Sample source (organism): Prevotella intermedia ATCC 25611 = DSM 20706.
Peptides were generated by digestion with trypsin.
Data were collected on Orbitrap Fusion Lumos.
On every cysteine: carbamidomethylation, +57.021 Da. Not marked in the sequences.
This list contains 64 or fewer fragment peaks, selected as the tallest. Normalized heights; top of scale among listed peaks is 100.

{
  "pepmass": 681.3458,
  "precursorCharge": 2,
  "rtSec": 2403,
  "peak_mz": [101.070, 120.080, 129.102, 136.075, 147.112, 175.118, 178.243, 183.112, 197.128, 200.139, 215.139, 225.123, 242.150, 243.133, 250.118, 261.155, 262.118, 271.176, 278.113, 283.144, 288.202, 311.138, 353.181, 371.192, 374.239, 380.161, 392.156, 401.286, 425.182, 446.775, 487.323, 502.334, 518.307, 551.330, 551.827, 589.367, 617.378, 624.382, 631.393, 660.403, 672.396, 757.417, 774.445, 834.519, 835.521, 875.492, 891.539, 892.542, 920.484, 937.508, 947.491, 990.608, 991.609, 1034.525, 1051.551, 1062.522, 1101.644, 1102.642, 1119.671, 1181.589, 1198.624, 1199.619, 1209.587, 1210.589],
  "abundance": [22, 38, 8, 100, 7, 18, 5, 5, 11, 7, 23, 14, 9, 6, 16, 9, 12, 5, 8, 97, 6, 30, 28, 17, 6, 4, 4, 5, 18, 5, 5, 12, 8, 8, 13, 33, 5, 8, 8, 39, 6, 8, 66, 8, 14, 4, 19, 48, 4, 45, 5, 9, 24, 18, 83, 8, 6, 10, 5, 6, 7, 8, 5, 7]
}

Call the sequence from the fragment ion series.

Precursor (2+) at m/z 681.3458: neutral mass 1360.677 Da.

Reading the y ions from the C-terminus, with water plus a proton (19.018) as the start:
y1 175.118: +156.100 = R
y2 288.202: +113.084 = L/I
y3 401.286: +113.084 = L/I
y4 502.334: +101.048 = T
y5 589.367: +87.033 = S
y6 660.403: +71.036 = A
y7 774.445: +114.042 = N
y8 937.508: +163.063 = Y
y9 1051.551: +114.043 = N
y10 1198.624: +147.073 = F
From the last y ion to the intact peptide (MH+): 163.06 = Y

b ions in order from the N-terminus, measured from a proton (1.007):
b2 311.138: +310.131 = a gap consistent with F + Y
b3 425.182: +114.044 = N

The matched sequence, YFNYNASTILR, has a theoretical mass of 1360.678 Da. The ladders do not distinguish L from I.

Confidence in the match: 0.99
What each peak is:
imm(F): 120.08
imm(Y): 136.08
y1: 175.12
TI-H2O internal: 197.13
TI internal: 215.14
NY-CO internal: 250.12
FN internal: 262.12
y2-NH3: 271.18
NY internal: 278.11
a2: 283.14
y2: 288.20
b2: 311.14
NYN internal: 392.16
y3: 401.29
b3: 425.18
y4: 502.33
y5: 589.37
y6: 660.40
y7-NH3: 757.42
y7: 774.45
y8-NH3: 920.48
y8: 937.51
y9-NH3: 1034.53
y9: 1051.55
y10-NH3: 1181.59
y10: 1198.62
y10 iso1: 1199.62
Likely also present: ELQVGPLHLLNK (2+), giving y1 147.11, b2 243.13, y2 261.16, b3 371.19, y3 374.24, y4 487.32, y5 624.38, y7 834.52, y8 891.54, y9 990.61